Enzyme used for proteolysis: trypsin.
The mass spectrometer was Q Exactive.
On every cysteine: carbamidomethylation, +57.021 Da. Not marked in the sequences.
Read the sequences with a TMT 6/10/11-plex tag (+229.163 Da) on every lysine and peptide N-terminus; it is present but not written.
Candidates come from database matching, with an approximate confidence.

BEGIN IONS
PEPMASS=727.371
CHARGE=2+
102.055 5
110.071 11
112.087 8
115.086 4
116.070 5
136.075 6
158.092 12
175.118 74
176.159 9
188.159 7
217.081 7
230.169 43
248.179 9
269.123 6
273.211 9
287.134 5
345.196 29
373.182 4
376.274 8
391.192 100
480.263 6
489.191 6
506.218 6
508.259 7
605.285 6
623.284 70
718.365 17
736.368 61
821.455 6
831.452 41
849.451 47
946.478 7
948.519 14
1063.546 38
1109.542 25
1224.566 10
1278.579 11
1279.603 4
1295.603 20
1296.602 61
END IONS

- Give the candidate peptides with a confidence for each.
  DYDLIVDSER (confidence 99%)

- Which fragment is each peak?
  imm(E) (102.055), imm(R-NH3) (112.087), imm(Y) (136.075), y1-NH3 (158.092), y1 (175.118), internal-SE (217.081), whole tag (230.169), y2-NH3 (287.134), b1 (345.196), y3-H2O (373.182), y3 (391.192), a2 (480.263), y4-NH3 (489.191), y4 (506.218), b2 (508.259), y5 (605.285), b3 (623.284), y6 (718.365), b4 (736.368), a5 (821.455), y7 (831.452), b5 (849.451), y8 (946.478), b6 (948.519), b7 (1063.546), y9 (1109.542)

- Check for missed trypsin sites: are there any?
  No missed cleavages.

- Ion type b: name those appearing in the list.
  b1, b2, b3, b4, b5, b6 and b7.

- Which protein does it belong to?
  Ig-like domain-containing protein (NEMVEDRAFT_v1g80686, A7RGL8), residues 310 to 319.

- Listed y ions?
  y1, y3, y4, y5, y6, y7, y8 and y9.